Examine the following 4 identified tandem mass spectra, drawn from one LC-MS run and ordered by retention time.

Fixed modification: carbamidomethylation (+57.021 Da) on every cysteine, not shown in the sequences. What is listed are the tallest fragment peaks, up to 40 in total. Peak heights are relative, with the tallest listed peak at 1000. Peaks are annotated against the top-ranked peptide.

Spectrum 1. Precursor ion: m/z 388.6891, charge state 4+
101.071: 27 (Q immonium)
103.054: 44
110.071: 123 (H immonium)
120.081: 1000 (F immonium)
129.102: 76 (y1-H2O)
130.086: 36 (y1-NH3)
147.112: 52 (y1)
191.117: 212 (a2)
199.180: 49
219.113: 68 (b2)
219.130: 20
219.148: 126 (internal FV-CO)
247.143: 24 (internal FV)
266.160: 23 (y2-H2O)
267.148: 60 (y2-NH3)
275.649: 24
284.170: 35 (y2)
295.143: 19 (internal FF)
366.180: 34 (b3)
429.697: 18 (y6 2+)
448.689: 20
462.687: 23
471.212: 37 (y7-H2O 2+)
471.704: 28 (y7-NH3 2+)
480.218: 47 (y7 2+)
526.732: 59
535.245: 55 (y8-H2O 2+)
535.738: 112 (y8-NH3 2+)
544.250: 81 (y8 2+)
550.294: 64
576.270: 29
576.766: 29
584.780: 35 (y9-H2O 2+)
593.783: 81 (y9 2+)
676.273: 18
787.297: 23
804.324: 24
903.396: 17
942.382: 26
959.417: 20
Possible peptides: {"AFFVQTCREEHK": "99%"}
PTMs: only the fixed ones | Calculated mass: 1550.7300 Da | Backbone bonds with an ion: 7 of 11

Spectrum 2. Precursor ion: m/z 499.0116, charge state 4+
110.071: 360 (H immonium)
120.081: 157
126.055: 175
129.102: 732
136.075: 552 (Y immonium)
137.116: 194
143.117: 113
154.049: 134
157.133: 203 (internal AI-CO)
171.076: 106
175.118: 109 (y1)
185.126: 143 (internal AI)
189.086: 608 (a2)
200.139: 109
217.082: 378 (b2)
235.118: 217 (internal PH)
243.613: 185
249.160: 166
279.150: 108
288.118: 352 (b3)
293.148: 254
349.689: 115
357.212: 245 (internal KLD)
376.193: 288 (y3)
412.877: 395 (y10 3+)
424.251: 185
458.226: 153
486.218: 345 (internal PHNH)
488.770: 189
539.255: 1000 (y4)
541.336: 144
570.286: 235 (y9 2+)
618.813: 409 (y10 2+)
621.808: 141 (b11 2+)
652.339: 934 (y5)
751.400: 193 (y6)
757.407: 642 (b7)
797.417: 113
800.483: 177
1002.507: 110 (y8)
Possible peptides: {"SEAIKLDPHNHVLYSNR": "99%"}
PTMs: none | Calculated mass: 1992.0177 Da | Backbone bonds with an ion: 10 of 16 | Organism: Homo sapiens

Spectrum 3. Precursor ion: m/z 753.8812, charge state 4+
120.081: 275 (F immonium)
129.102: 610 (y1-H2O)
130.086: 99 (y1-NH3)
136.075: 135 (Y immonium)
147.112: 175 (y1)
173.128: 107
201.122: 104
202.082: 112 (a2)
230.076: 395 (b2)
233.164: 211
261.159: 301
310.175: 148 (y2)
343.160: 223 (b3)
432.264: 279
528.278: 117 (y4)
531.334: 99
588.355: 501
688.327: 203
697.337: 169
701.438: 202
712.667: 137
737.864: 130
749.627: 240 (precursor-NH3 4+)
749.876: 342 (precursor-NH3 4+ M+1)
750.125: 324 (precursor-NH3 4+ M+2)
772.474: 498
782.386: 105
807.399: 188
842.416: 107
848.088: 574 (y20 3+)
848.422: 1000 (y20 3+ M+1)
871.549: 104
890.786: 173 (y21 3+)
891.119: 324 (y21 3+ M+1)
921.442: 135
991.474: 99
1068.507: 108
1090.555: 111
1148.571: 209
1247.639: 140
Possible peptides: {"NDIKPIWQRPSKEVEEDEYKAFYK": "90%"}
PTMs: none | Calculated mass: 3011.5029 Da | Backbone bonds with an ion: 6 of 23 | Organism: Homo sapiens

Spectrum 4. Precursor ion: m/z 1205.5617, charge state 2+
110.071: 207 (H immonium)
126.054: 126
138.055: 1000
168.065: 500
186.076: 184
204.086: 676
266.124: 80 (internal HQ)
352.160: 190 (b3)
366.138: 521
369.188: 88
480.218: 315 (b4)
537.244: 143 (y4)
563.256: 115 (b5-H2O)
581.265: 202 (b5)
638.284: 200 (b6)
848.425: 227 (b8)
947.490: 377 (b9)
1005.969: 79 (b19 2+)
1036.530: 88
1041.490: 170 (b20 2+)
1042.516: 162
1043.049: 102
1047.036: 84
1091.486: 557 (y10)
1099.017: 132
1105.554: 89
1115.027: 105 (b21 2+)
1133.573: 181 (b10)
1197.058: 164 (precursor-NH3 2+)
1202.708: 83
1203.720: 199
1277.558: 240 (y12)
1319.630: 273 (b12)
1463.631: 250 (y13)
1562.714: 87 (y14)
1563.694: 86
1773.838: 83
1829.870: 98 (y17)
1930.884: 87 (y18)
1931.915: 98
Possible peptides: {"VDHQTGPIVWGEPGTNGQHAFY": "99%"}
PTMs: none | Calculated mass: 2409.1138 Da | Backbone bonds with an ion: 12 of 21 | Organism: Homo sapiens

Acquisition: Sample species: Homo sapiens. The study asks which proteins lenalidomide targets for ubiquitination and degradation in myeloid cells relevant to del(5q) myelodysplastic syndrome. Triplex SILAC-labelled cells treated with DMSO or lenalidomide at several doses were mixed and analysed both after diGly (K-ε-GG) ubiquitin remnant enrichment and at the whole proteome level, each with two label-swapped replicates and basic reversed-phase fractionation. The sample: extract: whole proteome; method: triplex SILAC (light/medium/heavy), basic reversed-phase fractionation, Q Exactive; silac mix: light lenalidomide 1 uM, medium lenalidomide 10 uM, heavy DMSO; fraction: 06. Method used for fragmentation: HCD.